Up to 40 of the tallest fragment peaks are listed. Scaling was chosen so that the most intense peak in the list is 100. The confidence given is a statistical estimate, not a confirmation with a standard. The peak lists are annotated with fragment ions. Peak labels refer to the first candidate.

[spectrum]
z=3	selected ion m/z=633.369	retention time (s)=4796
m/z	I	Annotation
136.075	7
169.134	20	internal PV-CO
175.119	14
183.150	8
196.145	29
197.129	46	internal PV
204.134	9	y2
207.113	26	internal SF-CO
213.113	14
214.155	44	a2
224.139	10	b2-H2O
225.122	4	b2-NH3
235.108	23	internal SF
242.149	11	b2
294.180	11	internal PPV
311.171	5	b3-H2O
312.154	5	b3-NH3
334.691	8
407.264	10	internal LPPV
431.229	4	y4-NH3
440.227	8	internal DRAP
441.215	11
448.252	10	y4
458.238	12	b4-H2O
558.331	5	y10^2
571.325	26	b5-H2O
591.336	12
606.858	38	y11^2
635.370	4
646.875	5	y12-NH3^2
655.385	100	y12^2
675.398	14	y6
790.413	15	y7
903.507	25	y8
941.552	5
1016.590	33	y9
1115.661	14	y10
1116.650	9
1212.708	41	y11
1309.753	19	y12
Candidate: QISFLPPVILDRAPFGK (99%)
Formula: C91H144N22O22; Share of listed intensity explained: 83%; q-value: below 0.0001; From protein: Neutral ceramidase (DPMN_035704, A0A9D4RM88); Residues: 556-572; Residues the ladder does not order: Q1-I2, S3-L5, R12-A13, P14-F15, G16-K17

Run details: Sampled organism(s): Dreissena polymorpha. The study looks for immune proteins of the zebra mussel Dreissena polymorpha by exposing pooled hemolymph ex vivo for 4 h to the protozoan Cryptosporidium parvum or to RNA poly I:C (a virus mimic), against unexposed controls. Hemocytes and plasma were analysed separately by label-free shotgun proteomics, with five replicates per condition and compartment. Digestion of the proteins employed trypsin. The data come from Q Exactive HF.